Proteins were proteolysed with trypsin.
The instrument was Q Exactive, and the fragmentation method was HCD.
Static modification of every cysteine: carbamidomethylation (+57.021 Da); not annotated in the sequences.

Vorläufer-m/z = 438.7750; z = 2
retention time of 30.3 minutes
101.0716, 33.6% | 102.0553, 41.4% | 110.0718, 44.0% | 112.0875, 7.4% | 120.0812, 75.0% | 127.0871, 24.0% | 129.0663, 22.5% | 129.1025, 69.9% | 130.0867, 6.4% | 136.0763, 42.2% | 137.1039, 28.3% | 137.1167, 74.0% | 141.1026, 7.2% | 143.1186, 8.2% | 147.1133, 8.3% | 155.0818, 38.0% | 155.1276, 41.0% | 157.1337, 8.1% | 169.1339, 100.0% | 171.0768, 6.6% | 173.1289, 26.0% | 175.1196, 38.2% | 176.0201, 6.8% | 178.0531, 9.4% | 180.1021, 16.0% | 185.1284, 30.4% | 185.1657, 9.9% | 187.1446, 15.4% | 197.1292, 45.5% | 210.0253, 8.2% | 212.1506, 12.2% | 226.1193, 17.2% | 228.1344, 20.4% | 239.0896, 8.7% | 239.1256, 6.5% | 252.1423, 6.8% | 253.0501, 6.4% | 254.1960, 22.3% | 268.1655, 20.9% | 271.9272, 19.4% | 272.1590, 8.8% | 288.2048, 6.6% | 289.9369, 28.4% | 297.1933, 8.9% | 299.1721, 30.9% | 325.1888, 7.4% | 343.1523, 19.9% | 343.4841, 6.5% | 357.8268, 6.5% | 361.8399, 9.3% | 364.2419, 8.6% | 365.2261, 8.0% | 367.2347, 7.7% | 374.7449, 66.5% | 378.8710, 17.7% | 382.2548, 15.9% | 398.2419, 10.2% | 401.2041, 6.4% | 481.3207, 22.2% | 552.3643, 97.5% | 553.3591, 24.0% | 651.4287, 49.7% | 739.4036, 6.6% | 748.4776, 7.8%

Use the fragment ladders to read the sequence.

The precursor at m/z 438.7750, charge 2+, has a neutral mass of 875.535 Da.

y ladder as read from the C-terminus, with water plus a proton (19.018) as the base:
y1 155.1276: +136.1098 = K(+8.01)
y2 254.1960: +99.0684 = V
y3 382.2548: +128.0588 = Q
y4 481.3207: +99.0659 = V
y5 552.3643: +71.0436 = A
y6 651.4287: +99.0644 = V
y7 748.4776: +97.0489 = P
Remainder from the last y ion to MH+: 128.07 = a gap that could be Q, or A + G

Series: b; read from: N-terminus; start: a proton (1.007):
b? 129.0663: +128.0590 = a gap that could be Q, or A + G
b? 226.1193: +97.0530 = P
b? 325.1888: +99.0695 = V

Sequence with mass gaps: (128.0590 Da)PVAVQVK(+8).

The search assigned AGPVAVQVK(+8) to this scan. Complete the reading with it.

AG accounts for the 128.0590 gap (calc. 128.059).
Whole peptide: calculated 875.532 Da, measured 875.535.

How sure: 99%
Ions assigned: {"101.07": "a2+", "129.07": "b2+", "137.12": "y1-H2O+", "155.13": "y1+", "226.12": "b3+", "254.20": "y2+", "268.17": "internal PVA", "297.19": "a4+", "299.17": "internal AVQ", "325.19": "b4+", "364.24": "y3-H2O+", "365.23": "y3-NH3+", "367.23": "internal PVAV", "374.74": "y7++", "382.25": "y3+", "398.24": "internal VAVQ", "481.32": "y4+", "552.36": "y5+", "651.43": "y6+", "748.48": "y7+"}